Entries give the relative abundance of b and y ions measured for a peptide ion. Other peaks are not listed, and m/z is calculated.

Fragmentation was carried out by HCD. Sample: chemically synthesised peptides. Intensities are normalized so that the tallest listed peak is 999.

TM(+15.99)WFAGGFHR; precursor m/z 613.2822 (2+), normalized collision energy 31
175.119: 169 (y(1)),
249.090: 618 (b(2)),
312.178: 60 (y(2)),
396.201: 10 (y(7)^2),
435.170: 167 (b(3)),
459.246: 24 (y(3)),
489.241: 53 (y(8)^2),
516.268: 61 (y(4)),
562.758: 37 (y(9)^2),
573.289: 372 (y(5)),
582.238: 32 (b(4)),
644.326: 626 (y(6)),
791.395: 659 (y(7)),
977.474: 999 (y(8))

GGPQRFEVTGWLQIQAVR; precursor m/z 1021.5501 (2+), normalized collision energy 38
175.119: 999 (y(1)),
340.162: 98 (b(4)),
345.224: 95 (y(3)),
473.283: 234 (y(4)),
496.263: 122 (b(5)),
608.299: 120 (b(11)^2),
772.374: 235 (b(7)),
871.442: 88 (b(8)),
1029.511: 147 (b(10)),
1070.611: 347 (y(9)),
1171.658: 409 (y(10)),
1215.591: 95 (b(11)),
1270.727: 389 (y(11)),
1328.675: 132 (b(12)),
1399.769: 92 (y(12)),
1456.733: 84 (b(13)),
1546.838: 117 (y(13))

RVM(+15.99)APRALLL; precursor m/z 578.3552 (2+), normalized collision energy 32
132.102: 275 (y(1)),
245.186: 897 (y(2)),
364.205: 616 (b(6)^2),
399.724: 173 (b(7)^2),
456.266: 544 (b(8)^2),
474.249: 157 (b(4)),
512.808: 999 (b(9)^2),
682.461: 392 (y(6)),
753.498: 379 (y(7)),
900.534: 229 (y(8)),
999.602: 277 (y(9))

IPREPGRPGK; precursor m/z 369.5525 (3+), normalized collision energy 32
147.113: 9 (y(1)),
204.134: 7 (y(2)),
211.144: 1 (b(2)),
248.648: 2 (b(4)^2),
301.187: 34 (y(3)),
306.185: 17 (y(6)^2),
367.245: 6 (b(3)),
403.735: 8 (b(7)^2),
448.757: 27 (y(8)^2),
452.262: 2 (b(8)^2),
457.288: 3 (y(4)),
480.772: 16 (b(9)^2),
496.288: 18 (b(4)),
497.283: 999 (y(9)^2),
514.310: 16 (y(5)),
611.362: 68 (y(6)),
740.405: 32 (y(7))

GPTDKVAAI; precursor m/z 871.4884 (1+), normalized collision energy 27
371.156: 261 (b(4)),
499.251: 404 (b(5)),
501.340: 83 (y(5)),
598.320: 999 (b(6)),
669.357: 670 (b(7)),
740.394: 859 (b(8))

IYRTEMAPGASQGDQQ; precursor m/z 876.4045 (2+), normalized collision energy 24
147.076: 46 (y(1)),
275.135: 56 (y(2)),
277.155: 5 (b(2)),
390.162: 14 (y(3)),
433.256: 38 (b(3)),
447.183: 51 (y(4)),
534.303: 12 (b(4)),
545.771: 10 (b(10)^2),
575.242: 55 (y(5)),
589.287: 10 (b(11)^2),
653.316: 6 (b(12)^2),
662.274: 108 (y(6)),
663.346: 55 (b(5)),
681.827: 12 (b(13)^2),
733.311: 11 (y(7)),
738.331: 11 (y(14)^2),
739.341: 34 (b(14)^2),
790.333: 25 (y(8)),
794.387: 187 (b(6)),
803.370: 108 (b(15)^2),
819.862: 13 (y(15)^2),
865.424: 999 (b(7)),
887.385: 736 (y(9)),
958.422: 128 (y(10)),
962.476: 27 (b(8)),
1019.498: 30 (b(9)),
1089.463: 16 (y(11)),
1090.535: 202 (b(10)),
1177.567: 88 (b(11)),
1218.505: 3 (y(12)),
1305.626: 122 (b(12)),
1319.553: 14 (y(13)),
1362.647: 31 (b(13)),
1475.654: 12 (y(14)),
1477.674: 84 (b(14)),
1605.733: 35 (b(15))

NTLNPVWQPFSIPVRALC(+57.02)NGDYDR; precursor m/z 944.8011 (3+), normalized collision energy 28
175.119: 343 (y(1)),
216.098: 608 (b(2)),
329.182: 303 (b(3)),
443.225: 243 (b(4)),
453.209: 314 (y(3)),
540.278: 31 (b(5)),
639.346: 52 (b(6)),
718.341: 146 (y(12)^2),
774.883: 47 (y(13)^2),
818.399: 52 (y(14)^2),
825.425: 51 (b(7)),
891.933: 40 (y(15)^2),
940.460: 906 (y(16)^2),
953.484: 45 (b(8)),
1004.489: 256 (y(17)^2),
1097.529: 440 (y(18)^2),
1147.063: 93 (y(19)^2),
1195.589: 999 (y(20)^2),
1252.611: 263 (y(21)^2),
1309.153: 43 (y(22)^2)

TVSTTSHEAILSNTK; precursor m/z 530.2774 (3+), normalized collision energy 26
147.113: 11 (y(1)),
201.123: 148 (b(2)),
248.160: 7 (y(2)),
288.155: 7 (b(3)),
362.203: 6 (y(3)),
449.235: 26 (y(4)),
457.714: 2 (b(9)^2),
506.775: 18 (y(9)^2),
550.291: 22 (y(10)^2),
562.320: 32 (y(5)),
600.815: 40 (y(11)^2),
651.338: 55 (y(12)^2),
671.336: 3 (b(13)^2),
675.404: 17 (y(6)),
694.854: 999 (y(13)^2),
744.389: 33 (y(14)^2),
746.441: 27 (y(7)),
875.483: 25 (y(8)),
914.421: 5 (b(9)),
1012.542: 9 (y(9)),
1027.505: 5 (b(10)),
1099.574: 6 (y(10)),
1200.622: 4 (y(11))

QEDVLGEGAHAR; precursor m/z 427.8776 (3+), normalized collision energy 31
175.119: 235 (y(1)),
192.111: 255 (y(3)^2),
227.630: 83 (y(4)^2),
246.156: 225 (y(2)),
256.140: 433 (y(5)^2),
258.108: 69 (b(2)),
320.662: 142 (y(6)^2),
349.172: 999 (y(7)^2),
373.135: 37 (b(3)),
383.215: 379 (y(3)),
405.714: 758 (y(8)^2),
454.252: 148 (y(4)),
511.274: 930 (y(5)),
512.762: 56 (y(10)^2),
640.316: 268 (y(6)),
697.338: 877 (y(7)),
810.422: 208 (y(8))